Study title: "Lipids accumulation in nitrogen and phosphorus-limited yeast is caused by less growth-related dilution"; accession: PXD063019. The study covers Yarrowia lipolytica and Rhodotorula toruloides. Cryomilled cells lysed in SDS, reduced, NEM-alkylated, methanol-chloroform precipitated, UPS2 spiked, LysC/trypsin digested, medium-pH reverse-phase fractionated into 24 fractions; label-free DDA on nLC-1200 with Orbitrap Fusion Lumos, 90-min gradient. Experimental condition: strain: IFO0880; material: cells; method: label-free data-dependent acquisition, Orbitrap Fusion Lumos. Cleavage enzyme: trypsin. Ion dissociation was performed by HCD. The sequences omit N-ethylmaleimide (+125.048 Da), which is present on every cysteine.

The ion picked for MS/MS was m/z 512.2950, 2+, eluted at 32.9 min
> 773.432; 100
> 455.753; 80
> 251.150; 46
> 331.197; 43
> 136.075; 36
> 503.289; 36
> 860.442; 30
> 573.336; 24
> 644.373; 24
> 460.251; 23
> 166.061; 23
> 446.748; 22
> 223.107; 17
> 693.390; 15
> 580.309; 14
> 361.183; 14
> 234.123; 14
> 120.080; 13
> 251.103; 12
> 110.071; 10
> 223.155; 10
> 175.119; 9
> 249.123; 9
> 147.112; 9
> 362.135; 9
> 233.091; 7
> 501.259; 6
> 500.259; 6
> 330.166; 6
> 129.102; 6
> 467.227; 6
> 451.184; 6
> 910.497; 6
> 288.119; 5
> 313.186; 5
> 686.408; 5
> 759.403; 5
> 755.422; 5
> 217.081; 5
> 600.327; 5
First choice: IHSELLPSK
Posterior probability: 0.99
Explained intensity: 59% | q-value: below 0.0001 | Observed mass: 1022.575 Da | Order not fixed by the main ion series: P7-S8
Labelled peaks:
> 773.432; 100 = y7
> 455.753; 80 = y8^2
> 251.150; 46 = b2
> 331.197; 43 = y3
> 136.075; 36 = ?
> 503.289; 36 = precursor-18^2
> 860.442; 30 = ?
> 573.336; 24 = ?
> 644.373; 24 = ?
> 460.251; 23 = ?
> 166.061; 23 = ?
> 446.748; 22 = y8-18^2
> 223.107; 17 = ?
> 693.390; 15 = b6
> 580.309; 14 = b5
> 361.183; 14 = ?
> 234.123; 14 = ?
> 120.080; 13 = ?
> 251.103; 12 = ?
> 110.071; 10 = immonium H
> 223.155; 10 = a2
> 175.119; 9 = ?
> 249.123; 9 = ?
> 147.112; 9 = y1
> 362.135; 9 = ?
> 233.091; 7 = ?
> 501.259; 6 = ?
> 500.259; 6 = ?
> 330.166; 6 = int(SEL)
> 129.102; 6 = y1-18
> 467.227; 6 = b4
> 451.184; 6 = ?
> 910.497; 6 = y8
> 288.119; 5 = ?
> 313.186; 5 = y3-18
> 686.408; 5 = y6
> 759.403; 5 = ?
> 755.422; 5 = y7-18
> 217.081; 5 = int(SE)
> 600.327; 5 = ?